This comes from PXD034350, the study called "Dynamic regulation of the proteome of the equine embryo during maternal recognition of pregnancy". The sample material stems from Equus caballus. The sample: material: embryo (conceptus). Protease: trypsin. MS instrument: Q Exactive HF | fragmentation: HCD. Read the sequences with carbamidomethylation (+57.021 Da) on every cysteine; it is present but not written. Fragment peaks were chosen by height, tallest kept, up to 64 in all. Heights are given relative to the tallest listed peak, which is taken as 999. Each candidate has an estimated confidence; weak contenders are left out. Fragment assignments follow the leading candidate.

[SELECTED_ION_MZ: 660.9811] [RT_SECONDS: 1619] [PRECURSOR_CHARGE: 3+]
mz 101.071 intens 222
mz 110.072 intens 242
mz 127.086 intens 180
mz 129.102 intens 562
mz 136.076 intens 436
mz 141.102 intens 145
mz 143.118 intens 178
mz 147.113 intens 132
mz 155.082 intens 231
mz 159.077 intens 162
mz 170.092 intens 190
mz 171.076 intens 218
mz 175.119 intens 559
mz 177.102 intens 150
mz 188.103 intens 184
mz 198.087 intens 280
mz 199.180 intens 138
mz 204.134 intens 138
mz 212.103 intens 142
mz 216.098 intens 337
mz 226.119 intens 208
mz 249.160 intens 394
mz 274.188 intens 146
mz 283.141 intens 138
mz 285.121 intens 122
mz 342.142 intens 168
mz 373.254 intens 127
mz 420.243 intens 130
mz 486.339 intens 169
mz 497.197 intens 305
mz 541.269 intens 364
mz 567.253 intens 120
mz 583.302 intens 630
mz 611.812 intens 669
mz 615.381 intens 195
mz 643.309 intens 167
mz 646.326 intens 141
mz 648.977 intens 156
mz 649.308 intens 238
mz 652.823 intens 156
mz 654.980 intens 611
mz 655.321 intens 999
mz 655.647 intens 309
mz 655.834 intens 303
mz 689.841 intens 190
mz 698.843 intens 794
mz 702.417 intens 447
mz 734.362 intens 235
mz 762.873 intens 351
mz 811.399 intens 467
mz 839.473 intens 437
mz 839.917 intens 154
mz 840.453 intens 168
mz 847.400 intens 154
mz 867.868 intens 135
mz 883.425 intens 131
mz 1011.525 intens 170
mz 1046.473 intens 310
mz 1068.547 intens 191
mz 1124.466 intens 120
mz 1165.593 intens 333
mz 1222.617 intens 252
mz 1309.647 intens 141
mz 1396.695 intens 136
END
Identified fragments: 175.119 is y1, 274.188 is y2, 373.254 is y3, 486.339 is y4, 615.381 is y5, 702.417 is y6, 839.473 is y7, 420.243 is y7++, 1011.525 is y9, 1068.547 is y10, 1165.593 is y11, 583.302 is y11++, 1222.617 is y12, 611.812 is y12++, 1309.647 is y13, 698.843 is y14++, 734.362 is y15++, 762.873 is y16++, 811.399 is y17++, 839.917 is y18++, 883.425 is y19++, 216.098 is b2, 646.326 is y13-H2O++, 689.841 is y14-H2O++, 198.087 is b2-H2O, 285.121 is b3-H2O, 342.142 is b4-H2O, 497.197 is b6-NH3, 567.253 is b7-H2O, 1124.466 is b14-H2O, 101.071 is a1, 188.103 is a2, 654.980 is prec-H2O+++, 127.086 is internal-GP-CO, 155.082 is internal-GP, 159.077 is internal-AS, 212.103 is internal-GPG, 226.119 is internal-PGA, 283.141 is internal-GPGA, 110.072 is imm(H), 655.321 is prec-H2O+++ M+1
Plausible peptides:
- QSSGPGASSGPGGDHSELVVR | near certain, 99%
Modified residues: none; Calculated monoisotopic mass: 1979.9297 Da; Precursor error: -4.1 ppm; Explained intensity: 69%; Stretches of unproven order: Q1-S2, G13-D14